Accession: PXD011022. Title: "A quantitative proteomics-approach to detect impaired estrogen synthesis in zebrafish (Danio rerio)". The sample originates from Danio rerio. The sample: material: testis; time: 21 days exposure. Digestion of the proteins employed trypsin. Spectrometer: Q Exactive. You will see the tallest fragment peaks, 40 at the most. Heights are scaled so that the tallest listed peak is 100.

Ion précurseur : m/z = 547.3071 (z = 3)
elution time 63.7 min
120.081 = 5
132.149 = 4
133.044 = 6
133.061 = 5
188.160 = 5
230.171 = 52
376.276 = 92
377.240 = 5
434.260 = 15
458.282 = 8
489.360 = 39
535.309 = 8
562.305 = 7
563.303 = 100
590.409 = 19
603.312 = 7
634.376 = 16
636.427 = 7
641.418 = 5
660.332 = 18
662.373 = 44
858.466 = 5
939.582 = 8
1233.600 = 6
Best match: (tmt)-FGEVLDC(cam)TIK(tmt) - 99%
Modifications: a TMT 6/10/11-plex tag on the N-terminus, carbamidomethylation on C7 and a TMT 6/10/11-plex tag on K10; Molecular formula: C68[13C]8H124N14[15N]2O21S; Precursor mass error: -3.8 ppm; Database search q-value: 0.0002; Residues whose order the peaks leave open: L5-C7
Fragment annotation: 120.081 is imm(F); 133.044 is imm(C(cam)); 230.171 is whole tag; 376.276 is y1; 377.240 is b1; 434.260 is b2; 489.360 is y2; 535.309 is a3; 563.303 is b3; 590.409 is y3; 634.376 is a4; 662.373 is b4